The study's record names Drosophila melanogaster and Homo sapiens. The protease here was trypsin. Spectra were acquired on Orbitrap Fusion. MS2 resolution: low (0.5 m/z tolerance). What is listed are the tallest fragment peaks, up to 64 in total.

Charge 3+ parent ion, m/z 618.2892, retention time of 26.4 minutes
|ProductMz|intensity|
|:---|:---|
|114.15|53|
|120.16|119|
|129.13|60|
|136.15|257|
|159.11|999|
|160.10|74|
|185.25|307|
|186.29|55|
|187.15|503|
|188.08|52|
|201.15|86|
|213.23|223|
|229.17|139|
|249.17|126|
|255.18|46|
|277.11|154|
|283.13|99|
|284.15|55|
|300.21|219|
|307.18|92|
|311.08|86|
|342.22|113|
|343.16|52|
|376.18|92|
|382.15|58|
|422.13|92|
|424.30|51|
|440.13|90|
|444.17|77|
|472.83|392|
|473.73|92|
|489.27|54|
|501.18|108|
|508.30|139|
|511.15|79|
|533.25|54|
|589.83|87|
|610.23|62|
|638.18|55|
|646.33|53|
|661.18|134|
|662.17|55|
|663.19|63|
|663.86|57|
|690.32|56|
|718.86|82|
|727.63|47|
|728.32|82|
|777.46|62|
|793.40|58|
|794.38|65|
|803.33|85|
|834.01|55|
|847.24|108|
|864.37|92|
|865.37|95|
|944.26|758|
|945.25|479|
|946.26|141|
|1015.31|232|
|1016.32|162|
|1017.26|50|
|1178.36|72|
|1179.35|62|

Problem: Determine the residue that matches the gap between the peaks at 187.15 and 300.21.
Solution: Observed difference: 113.06. Matching residue: leucine or isoleucine (L/I). Residue mass: 113.08.

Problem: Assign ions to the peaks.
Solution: 120.16 = imm(F), 129.13 = y1-H2O, 136.15 = imm(Y), 159.11 = imm(W), 187.15 = b2, 300.21 = b3, 307.18 = y2, 424.30 = y6²⁺, 444.17 = y3, 472.83 = y7²⁺, 501.18 = y4, 508.30 = y8²⁺, 589.83 = y9²⁺, 661.18 = y5, 662.17 = y5 13C, 663.19 = y10²⁺, 718.86 = y11-H2O²⁺, 727.63 = y11²⁺, 777.46 = y12²⁺, 834.01 = y13²⁺, 847.24 = y6, 944.26 = y7, 945.25 = y7 13C, 1015.31 = y8, 1016.32 = y8 13C, 1178.36 = y9, 1179.35 = y9 13C

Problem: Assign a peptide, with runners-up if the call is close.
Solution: SVLVEFYAPWC[Carbamidomethyl]GHC[Carbamidomethyl]K
Conf.: 99%